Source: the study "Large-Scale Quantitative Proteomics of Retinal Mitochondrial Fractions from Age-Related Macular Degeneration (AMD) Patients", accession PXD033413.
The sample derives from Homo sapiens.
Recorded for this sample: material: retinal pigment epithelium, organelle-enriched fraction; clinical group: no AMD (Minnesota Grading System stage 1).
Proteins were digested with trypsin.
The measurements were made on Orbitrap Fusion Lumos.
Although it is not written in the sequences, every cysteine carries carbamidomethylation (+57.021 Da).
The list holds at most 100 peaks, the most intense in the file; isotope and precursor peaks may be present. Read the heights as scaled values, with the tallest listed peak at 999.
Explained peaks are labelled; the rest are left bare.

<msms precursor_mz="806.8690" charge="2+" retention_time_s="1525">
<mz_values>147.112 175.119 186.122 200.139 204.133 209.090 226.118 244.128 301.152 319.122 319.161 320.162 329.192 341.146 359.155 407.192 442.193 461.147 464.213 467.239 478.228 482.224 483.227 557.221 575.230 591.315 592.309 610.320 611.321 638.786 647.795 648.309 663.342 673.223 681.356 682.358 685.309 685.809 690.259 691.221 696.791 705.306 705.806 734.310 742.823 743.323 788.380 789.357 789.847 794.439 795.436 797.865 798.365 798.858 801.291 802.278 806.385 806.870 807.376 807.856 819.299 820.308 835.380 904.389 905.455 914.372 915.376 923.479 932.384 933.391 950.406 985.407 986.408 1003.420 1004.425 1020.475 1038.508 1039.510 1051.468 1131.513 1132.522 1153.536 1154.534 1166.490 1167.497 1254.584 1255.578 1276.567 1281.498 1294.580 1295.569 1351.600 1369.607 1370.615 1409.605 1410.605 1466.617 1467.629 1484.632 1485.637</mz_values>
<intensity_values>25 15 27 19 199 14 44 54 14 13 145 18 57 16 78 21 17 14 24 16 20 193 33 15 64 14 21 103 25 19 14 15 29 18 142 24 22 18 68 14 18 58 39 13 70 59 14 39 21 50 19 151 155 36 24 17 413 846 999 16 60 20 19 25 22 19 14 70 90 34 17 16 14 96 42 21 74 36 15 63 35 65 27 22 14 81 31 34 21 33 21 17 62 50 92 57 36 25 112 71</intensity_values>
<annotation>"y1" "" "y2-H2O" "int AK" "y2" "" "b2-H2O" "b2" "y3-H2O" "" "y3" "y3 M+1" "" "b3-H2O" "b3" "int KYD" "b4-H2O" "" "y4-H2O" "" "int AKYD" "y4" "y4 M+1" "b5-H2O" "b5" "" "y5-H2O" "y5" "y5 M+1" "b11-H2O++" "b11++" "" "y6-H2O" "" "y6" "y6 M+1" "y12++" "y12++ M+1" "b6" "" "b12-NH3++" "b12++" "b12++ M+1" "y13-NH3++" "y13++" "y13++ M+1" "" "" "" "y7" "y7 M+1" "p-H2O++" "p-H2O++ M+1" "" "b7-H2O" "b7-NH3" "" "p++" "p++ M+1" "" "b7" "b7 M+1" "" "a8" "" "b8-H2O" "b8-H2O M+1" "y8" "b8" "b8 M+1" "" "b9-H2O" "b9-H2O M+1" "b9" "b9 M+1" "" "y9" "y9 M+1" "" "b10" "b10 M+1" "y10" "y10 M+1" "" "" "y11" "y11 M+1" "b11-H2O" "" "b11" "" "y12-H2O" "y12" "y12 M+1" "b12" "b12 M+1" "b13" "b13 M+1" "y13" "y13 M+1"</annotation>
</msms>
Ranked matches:
1. KDDTDDEIAKYDGK (99%)
Molecular formula: C67H105N17O29 | Mass error: -1.8 ppm | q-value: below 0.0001 | Protein match: Calnexin (CANX, P27824) | Protein positions: 90-103 | Protein's organism: Homo sapiens | Residues whose order the peaks leave open: none